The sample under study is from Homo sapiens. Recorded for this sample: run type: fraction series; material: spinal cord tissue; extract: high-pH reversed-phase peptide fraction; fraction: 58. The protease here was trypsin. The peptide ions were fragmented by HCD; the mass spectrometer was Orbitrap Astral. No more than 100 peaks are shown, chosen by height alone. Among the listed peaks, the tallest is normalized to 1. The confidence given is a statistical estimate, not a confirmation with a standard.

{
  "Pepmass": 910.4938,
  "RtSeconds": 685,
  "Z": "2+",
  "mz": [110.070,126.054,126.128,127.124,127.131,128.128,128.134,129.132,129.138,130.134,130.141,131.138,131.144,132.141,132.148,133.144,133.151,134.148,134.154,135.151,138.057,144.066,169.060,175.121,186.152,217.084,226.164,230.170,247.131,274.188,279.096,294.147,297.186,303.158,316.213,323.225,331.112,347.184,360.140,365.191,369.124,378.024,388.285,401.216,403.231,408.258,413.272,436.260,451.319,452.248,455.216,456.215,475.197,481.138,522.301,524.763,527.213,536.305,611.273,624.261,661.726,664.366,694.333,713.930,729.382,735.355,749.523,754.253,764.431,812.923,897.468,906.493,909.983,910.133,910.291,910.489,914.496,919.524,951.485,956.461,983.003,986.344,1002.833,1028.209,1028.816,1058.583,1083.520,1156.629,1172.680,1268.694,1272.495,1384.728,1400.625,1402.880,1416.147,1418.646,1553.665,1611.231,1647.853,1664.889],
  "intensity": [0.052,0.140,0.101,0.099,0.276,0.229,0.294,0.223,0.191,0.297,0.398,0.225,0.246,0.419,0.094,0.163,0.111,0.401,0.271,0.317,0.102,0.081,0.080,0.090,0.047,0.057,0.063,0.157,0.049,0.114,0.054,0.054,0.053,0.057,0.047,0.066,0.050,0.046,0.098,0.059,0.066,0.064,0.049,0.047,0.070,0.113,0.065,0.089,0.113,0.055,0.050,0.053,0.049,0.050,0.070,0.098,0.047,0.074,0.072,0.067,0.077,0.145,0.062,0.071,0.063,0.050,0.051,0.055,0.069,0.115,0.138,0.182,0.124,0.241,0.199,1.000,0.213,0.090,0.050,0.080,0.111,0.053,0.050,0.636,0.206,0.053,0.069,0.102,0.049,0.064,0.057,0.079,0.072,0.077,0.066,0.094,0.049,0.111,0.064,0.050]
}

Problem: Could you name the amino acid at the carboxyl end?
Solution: Arginine, i.e. R.

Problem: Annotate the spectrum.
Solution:
m/z 175.121: y1 +R
m/z 274.188: y2 +V
m/z 403.231: y3 +E
m/z 914.496: y8
m/z 1156.629: y10 +LE
m/z 1384.728: y12 +ID
m/z 436.260: b1 +[TMTpro]-M
m/z 664.366: b3 +ID
m/z 906.493: b5 +LE
m/z 897.468: y8-NH3
m/z 408.258: a1
m/z 126.128: reporter
m/z 127.124: reporter
m/z 127.131: reporter
m/z 128.128: reporter
m/z 128.134: reporter
m/z 129.132: reporter
m/z 129.138: reporter
m/z 130.134: reporter
m/z 130.141: reporter
m/z 131.138: reporter
m/z 131.144: reporter
m/z 132.141: reporter
m/z 132.148: reporter
m/z 133.144: reporter
m/z 133.151: reporter
m/z 134.148: reporter
m/z 134.154: reporter
m/z 135.151: reporter

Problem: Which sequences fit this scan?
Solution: [TMTpro]-MIDLEPTVVDEVR (0.99)

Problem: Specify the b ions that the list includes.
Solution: b1, b3 and b5.

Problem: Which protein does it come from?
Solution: Tubulin alpha-8 chain (TUBA8, Q9NY65), residues 67 to 79.

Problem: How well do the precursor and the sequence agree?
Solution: Expected m/z 910.4934; deviation +0.5 ppm.

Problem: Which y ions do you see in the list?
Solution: y1, y2, y3, y8, y10 and y12.